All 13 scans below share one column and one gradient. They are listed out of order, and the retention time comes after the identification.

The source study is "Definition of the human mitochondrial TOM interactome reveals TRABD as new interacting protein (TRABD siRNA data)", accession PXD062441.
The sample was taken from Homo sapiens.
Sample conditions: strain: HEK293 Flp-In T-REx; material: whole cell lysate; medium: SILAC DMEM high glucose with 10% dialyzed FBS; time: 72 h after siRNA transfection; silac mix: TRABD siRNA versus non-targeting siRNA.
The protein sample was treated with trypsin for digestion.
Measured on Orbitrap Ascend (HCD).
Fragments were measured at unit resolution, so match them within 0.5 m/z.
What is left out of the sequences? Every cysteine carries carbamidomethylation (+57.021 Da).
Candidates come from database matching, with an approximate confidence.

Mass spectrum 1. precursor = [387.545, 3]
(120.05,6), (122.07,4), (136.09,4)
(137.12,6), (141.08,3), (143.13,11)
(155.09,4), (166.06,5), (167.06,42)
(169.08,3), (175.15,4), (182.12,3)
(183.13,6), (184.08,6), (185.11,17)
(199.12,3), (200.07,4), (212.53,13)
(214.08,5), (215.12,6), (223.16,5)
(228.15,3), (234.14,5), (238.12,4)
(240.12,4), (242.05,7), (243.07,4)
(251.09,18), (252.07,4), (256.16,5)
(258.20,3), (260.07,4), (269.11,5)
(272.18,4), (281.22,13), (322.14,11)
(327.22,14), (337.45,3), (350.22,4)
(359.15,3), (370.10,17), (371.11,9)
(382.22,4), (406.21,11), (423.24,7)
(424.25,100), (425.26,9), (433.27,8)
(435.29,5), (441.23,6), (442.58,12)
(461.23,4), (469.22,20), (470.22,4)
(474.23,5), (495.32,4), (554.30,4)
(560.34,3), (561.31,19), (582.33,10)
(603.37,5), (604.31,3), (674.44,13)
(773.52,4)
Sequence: QMQVLHPAAR[Label:13C(6)15N(4)] (99%)
Interpreted peaks: 167.06 (y1-H2O), 185.11 (y1), 238.12 (y2-H2O), 242.05 (b2-H2O), 256.16 (y2), 260.07 (b2), 281.22 (y5²⁺), 327.22 (y3), 370.10 (b3-H2O), 406.21 (y4-H2O), 424.25 (y4), 425.26 (y4 iso1), 469.22 (b4-H2O), 561.31 (y5), 582.33 (b5-H2O), 674.44 (y6), 773.52 (y7)
tR = 25.0 min

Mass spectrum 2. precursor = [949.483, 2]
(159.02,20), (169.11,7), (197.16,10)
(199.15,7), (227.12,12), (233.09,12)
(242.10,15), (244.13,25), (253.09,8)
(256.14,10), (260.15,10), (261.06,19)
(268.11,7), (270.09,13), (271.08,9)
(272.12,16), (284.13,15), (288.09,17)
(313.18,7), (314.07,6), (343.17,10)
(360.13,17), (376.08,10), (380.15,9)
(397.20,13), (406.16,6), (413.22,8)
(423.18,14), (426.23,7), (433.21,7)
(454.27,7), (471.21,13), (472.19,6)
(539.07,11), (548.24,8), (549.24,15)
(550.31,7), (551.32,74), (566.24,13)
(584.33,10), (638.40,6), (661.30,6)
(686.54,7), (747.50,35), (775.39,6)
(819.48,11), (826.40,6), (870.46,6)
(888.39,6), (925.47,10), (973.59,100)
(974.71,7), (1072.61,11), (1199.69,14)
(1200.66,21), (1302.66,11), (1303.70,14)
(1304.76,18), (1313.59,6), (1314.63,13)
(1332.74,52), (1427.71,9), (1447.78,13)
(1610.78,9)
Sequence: WTYDPYVPEPVPWLK[Label:13C(6)15N(2)] (99%)
Interpreted peaks: 260.15 (a2), 268.11 (y2), 270.09 (b2-H2O), 288.09 (b2), 423.18 (a3), 433.21 (b3-H2O), 454.27 (y3), 548.24 (b4-H2O), 549.24 (b4-NH3), 550.31 (b4-NH3 iso1), 551.32 (y4), 566.24 (b4), 747.50 (y6), 826.40 (b6), 925.47 (b7), 973.59 (y8), 974.71 (y8 iso1), 1072.61 (y9), 1332.74 (y11), 1447.78 (y12), 1610.78 (y13)
tR = 67.9 min

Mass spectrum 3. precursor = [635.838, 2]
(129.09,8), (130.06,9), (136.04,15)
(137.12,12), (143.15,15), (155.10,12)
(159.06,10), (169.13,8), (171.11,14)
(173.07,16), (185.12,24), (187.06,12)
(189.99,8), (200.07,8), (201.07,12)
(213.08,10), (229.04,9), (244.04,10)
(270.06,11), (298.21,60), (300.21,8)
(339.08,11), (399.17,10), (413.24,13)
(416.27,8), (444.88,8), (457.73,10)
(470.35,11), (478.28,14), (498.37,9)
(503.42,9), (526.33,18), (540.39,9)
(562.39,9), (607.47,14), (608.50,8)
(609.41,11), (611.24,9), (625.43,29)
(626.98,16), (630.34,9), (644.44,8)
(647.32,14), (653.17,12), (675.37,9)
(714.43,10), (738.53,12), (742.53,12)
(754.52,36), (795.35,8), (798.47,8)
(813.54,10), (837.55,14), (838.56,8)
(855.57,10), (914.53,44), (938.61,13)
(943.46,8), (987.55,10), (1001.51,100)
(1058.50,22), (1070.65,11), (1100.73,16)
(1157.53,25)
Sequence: LGVSCEVIDLR[Label:13C(6)15N(4)] (99%)
Interpreted peaks: 143.15 (a2), 171.11 (b2), 185.12 (y1), 270.06 (b3), 298.21 (y2), 413.24 (y3), 457.73 (y7²⁺), 526.33 (y4), 625.43 (y5), 626.98 (p-H2O²⁺), 754.52 (y6), 914.53 (y7), 1001.51 (y8), 1157.53 (y10)
tR = 53.2 min

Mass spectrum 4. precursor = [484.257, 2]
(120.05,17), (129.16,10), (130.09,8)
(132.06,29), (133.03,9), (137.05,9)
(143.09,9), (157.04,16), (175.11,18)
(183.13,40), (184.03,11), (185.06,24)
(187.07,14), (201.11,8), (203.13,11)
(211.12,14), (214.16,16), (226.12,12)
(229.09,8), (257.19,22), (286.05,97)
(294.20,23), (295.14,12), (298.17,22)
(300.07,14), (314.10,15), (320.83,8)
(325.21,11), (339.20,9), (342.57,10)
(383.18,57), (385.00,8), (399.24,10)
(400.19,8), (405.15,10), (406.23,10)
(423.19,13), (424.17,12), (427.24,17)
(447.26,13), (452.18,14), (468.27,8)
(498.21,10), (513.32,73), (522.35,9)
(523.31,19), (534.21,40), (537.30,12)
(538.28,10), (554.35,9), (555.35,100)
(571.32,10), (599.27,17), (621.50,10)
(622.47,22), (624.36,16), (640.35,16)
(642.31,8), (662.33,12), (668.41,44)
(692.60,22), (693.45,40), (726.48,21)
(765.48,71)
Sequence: SDPIQEIR[Label:13C(6)15N(4)] (99%)
Interpreted peaks: 175.11 (a2), 185.06 (b2-H2O or y1), 203.13 (b2), 298.17 (y2), 300.07 (b3), 383.18 (y6²⁺), 427.24 (y3), 537.30 (y4-H2O), 555.35 (y4), 642.31 (a6), 668.41 (y5), 765.48 (y6)
tR = 30.7 min

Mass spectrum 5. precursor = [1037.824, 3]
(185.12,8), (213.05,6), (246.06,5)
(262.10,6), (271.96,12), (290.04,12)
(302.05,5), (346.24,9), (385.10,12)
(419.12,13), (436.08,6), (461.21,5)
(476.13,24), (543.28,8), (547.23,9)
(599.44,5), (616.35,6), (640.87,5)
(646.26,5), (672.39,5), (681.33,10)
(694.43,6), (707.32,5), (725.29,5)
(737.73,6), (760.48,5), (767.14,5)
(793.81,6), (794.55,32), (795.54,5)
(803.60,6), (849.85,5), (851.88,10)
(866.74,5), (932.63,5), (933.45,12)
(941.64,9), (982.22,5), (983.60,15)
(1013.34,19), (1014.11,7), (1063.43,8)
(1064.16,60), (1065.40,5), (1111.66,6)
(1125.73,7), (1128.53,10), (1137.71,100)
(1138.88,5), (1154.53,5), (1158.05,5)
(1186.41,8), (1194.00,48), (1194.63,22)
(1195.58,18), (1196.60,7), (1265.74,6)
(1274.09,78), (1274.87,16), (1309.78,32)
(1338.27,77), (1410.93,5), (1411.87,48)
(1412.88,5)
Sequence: ECFGACLFTCYDLLR[Label:13C(6)15N(4)]PDVVLETAWR[Label:13C(6)15N(4)] (99%)
Interpreted peaks: 185.12 (y1), 262.10 (a2), 271.96 (b2-H2O or y4²⁺), 290.04 (b2), 419.12 (b3-H2O), 476.13 (b4-H2O), 543.28 (y4), 547.23 (b5-H2O), 672.39 (y5), 681.33 (y11²⁺), 707.32 (b6-H2O), 725.29 (b6), 794.55 (y13²⁺), 849.85 (y20³⁺), 851.88 (y14²⁺), 933.45 (y15²⁺), 941.64 (y23³⁺), 983.60 (y8), 1013.34 (y16²⁺), 1064.16 (y17²⁺), 1128.53 (y18-H2O²⁺), 1137.71 (y18²⁺), 1194.00 (y19²⁺), 1274.09 (y20²⁺), 1309.78 (y21²⁺), 1338.27 (y22²⁺), 1411.87 (y23²⁺)
tR = 73.8 min

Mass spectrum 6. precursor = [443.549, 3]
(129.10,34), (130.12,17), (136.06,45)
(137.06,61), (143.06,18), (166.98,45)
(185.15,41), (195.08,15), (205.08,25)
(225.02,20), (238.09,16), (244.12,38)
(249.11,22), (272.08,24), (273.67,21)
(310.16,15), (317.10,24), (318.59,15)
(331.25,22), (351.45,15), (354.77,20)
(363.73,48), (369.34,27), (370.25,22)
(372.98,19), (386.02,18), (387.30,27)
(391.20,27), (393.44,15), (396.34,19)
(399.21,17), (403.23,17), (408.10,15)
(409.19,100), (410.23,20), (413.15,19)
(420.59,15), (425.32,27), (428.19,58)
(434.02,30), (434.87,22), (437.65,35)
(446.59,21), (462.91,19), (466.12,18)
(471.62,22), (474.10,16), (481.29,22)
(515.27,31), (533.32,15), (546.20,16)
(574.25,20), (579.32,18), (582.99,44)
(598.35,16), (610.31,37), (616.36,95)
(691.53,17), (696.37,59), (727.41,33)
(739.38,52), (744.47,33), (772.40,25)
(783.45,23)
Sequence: YGR[Label:13C(6)15N(4)]PPDSHHSR[Label:13C(6)15N(4)] (99%)
Interpreted peaks: 136.06 (imm(Y)), 185.15 (y1), 272.08 (y2), 317.10 (y5²⁺), 387.30 (b3), 391.20 (y3-H2O), 409.19 (y3), 410.23 (y3 iso1), 437.65 (p-H2O³⁺), 546.20 (y4), 696.37 (b6), 783.45 (b7)
tR = 11.0 min

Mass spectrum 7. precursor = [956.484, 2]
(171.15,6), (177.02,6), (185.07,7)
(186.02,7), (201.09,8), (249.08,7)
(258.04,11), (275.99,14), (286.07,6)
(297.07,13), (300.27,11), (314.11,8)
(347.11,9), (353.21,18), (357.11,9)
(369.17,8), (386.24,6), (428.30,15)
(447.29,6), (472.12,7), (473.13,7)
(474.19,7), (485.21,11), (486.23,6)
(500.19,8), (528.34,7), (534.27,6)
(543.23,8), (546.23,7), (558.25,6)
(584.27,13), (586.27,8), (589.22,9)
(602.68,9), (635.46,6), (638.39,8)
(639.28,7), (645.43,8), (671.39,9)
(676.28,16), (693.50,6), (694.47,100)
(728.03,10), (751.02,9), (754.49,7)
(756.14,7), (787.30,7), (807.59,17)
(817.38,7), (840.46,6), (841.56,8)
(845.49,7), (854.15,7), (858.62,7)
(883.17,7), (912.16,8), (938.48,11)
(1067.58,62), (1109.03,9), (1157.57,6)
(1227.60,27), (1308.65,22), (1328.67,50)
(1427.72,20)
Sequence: VAEGQVTCPYLPPFPAR[Label:13C(6)15N(4)] (99%)
Interpreted peaks: 171.15 (b2), 185.07 (y1), 300.27 (b3), 353.21 (y3), 357.11 (b4), 485.21 (b5), 500.19 (y4), 534.27 (y9²⁺), 584.27 (b6), 676.28 (y6-H2O), 694.47 (y6), 807.59 (y7), 817.38 (a8), 845.49 (b8), 1067.58 (y9), 1227.60 (y10), 1328.67 (y11), 1427.72 (y12)
tR = 60.4 min

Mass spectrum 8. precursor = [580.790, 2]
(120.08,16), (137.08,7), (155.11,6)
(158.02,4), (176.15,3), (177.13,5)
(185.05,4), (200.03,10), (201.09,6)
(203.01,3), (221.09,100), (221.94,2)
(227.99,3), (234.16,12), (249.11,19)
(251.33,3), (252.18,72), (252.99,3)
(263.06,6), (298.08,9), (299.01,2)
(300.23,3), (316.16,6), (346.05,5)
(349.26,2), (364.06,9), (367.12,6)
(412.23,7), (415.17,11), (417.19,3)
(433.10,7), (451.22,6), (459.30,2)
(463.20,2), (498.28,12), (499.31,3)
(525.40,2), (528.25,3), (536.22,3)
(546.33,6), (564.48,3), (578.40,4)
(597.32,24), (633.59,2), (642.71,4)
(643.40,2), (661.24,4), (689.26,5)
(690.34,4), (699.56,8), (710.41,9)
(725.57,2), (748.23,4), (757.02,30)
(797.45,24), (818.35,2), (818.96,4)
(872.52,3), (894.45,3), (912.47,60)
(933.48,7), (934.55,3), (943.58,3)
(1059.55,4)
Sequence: TFDSIVMDPK[Label:13C(6)15N(2)] (99%)
Interpreted peaks: 120.08 (imm(F)), 137.08 (y1-H2O), 155.11 (y1), 221.09 (a2), 234.16 (y2-H2O), 249.11 (b2), 252.18 (y2), 346.05 (b3-H2O), 349.26 (y3-H2O), 364.06 (b3), 367.12 (y3), 433.10 (b4-H2O), 451.22 (b4), 498.28 (y4), 499.31 (y4 iso1), 546.33 (b5-H2O), 597.32 (y5), 710.41 (y6), 797.45 (y7), 894.45 (y8-H2O), 912.47 (y8), 1059.55 (y9)
tR = 45.6 min

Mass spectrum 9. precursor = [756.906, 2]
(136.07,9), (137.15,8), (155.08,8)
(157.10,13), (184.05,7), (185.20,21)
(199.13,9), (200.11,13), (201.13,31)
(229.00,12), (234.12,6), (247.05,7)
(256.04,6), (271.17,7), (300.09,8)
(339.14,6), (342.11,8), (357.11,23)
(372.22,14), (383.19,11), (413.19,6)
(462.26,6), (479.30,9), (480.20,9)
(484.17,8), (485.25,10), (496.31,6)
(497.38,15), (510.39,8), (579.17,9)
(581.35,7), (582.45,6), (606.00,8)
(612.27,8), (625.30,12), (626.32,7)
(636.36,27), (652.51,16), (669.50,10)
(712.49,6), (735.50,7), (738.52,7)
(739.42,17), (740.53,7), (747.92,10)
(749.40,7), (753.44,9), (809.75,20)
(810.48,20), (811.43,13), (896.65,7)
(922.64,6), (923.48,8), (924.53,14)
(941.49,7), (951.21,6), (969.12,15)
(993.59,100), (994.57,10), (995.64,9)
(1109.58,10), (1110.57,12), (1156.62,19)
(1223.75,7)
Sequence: DIQYPFLGPVPTR[Label:13C(6)15N(4)] (99%)
Interpreted peaks: 136.07 (imm(Y)), 185.20 (y1), 201.13 (a2), 229.00 (b2), 339.14 (b3-H2O), 357.11 (b3), 383.19 (y3), 497.38 (y9²⁺), 636.36 (y6), 747.92 (p-H2O²⁺), 749.40 (y7), 896.65 (y8), 993.59 (y9), 994.57 (y9 iso1), 1156.62 (y10)
tR = 63.0 min

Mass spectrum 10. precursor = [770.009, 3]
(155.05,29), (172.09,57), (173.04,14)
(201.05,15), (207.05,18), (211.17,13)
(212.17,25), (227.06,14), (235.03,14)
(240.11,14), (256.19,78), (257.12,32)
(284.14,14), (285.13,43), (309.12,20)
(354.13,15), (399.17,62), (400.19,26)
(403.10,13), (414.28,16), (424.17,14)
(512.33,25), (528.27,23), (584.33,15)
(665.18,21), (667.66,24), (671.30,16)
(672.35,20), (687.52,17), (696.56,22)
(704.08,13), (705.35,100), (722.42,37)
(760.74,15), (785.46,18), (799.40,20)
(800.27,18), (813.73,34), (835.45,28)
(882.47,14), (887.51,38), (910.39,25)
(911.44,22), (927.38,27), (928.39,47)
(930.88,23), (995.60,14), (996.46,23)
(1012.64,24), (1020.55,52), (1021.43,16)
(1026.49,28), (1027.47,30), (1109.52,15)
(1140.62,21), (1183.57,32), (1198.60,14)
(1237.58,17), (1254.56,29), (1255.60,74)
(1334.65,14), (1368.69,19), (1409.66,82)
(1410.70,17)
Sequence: GNLYSFGCPEYGQLGHNSDGK[Label:13C(6)15N(2)] (99%)
Interpreted peaks: 155.05 (y1 or b2-NH3), 172.09 (b2), 212.17 (y2), 285.13 (b3), 309.12 (y3-H2O), 414.28 (y4), 528.27 (y5), 705.35 (y13²⁺), 722.42 (y7), 785.46 (y14²⁺), 813.73 (y15²⁺), 835.45 (y8), 887.51 (y16²⁺), 930.88 (y17²⁺), 996.46 (b9), 1012.64 (y18²⁺), 1020.55 (y10), 1021.43 (y10 iso1), 1183.57 (y11), 1409.66 (y13), 1410.70 (y13 iso1)
tR = 50.4 min

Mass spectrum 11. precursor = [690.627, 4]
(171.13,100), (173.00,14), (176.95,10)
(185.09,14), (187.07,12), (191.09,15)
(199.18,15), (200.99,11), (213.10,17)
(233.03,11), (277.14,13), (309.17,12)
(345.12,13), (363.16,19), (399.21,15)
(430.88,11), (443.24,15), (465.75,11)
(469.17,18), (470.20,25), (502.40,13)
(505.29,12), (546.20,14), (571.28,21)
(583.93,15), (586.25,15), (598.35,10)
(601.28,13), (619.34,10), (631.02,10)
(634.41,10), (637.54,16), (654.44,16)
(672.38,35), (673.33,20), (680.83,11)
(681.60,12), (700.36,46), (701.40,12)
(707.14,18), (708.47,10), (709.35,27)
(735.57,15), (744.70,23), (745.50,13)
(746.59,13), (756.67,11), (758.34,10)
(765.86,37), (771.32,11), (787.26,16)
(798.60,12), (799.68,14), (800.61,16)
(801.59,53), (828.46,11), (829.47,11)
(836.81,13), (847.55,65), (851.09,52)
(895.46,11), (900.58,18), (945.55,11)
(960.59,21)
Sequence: IK[Label:13C(6)15N(2)]EDEDDK[Label:13C(6)15N(2)]TVLDLAVVLFETATLR[Label:13C(6)15N(4)] (99%)
Interpreted peaks: 185.09 (y1), 399.21 (y3), 470.20 (y4), 571.28 (y5), 672.38 (y12²⁺), 700.36 (y6), 701.40 (y6 iso1), 709.35 (b12²⁺), 765.86 (b13²⁺), 801.59 (b14²⁺), 847.55 (y7), 851.09 (b15²⁺), 900.58 (b16²⁺), 960.59 (y8)
tR = 76.5 min

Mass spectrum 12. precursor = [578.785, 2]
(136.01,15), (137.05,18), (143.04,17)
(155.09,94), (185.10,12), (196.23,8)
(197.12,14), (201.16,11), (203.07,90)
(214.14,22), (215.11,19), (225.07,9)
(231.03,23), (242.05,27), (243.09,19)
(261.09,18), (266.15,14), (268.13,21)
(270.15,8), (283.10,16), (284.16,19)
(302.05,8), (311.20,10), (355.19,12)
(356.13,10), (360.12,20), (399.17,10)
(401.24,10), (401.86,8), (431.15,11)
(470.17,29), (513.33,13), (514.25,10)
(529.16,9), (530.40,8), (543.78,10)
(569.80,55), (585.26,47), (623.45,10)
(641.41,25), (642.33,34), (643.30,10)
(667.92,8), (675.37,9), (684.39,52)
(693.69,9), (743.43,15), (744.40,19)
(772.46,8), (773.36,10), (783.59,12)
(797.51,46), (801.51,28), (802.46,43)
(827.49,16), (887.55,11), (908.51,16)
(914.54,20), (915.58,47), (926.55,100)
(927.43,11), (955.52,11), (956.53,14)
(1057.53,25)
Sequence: VMEIVDADEK[Label:13C(6)15N(2)] (99%)
Interpreted peaks: 137.05 (y1-H2O), 155.09 (y1), 203.07 (a2), 231.03 (b2), 266.15 (y2-H2O), 284.16 (y2), 360.12 (b3), 399.17 (y3), 470.17 (y4), 569.80 (p-H2O²⁺), 585.26 (y5), 684.39 (y6), 797.51 (y7), 926.55 (y8), 927.43 (y8 iso1), 1057.53 (y9)
tR = 33.1 min

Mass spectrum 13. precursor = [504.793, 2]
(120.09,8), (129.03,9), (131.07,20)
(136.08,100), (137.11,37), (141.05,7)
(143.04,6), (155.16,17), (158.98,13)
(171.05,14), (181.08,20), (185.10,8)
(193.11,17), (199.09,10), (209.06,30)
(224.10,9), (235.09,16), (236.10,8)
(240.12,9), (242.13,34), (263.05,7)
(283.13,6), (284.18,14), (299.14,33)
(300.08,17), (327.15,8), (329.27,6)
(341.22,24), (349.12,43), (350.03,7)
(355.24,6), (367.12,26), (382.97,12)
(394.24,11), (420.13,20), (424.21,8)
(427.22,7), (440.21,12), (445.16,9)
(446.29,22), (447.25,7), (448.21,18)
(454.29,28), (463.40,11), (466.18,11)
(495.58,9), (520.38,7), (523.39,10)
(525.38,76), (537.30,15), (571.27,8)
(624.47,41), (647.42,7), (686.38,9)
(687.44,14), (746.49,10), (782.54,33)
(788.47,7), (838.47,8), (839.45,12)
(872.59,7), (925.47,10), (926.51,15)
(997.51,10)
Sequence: EPGTVALVSK[Label:13C(6)15N(2)] (99%)
Interpreted peaks: 155.16 (y1), 199.09 (a2), 209.06 (b2-H2O), 242.13 (y2), 284.18 (b3), 341.22 (y3), 367.12 (b4-H2O), 440.21 (y9²⁺), 454.29 (y4), 466.18 (b5-H2O), 525.38 (y5), 537.30 (b6-H2O), 624.47 (y6), 782.54 (y8)
tR = 29.7 min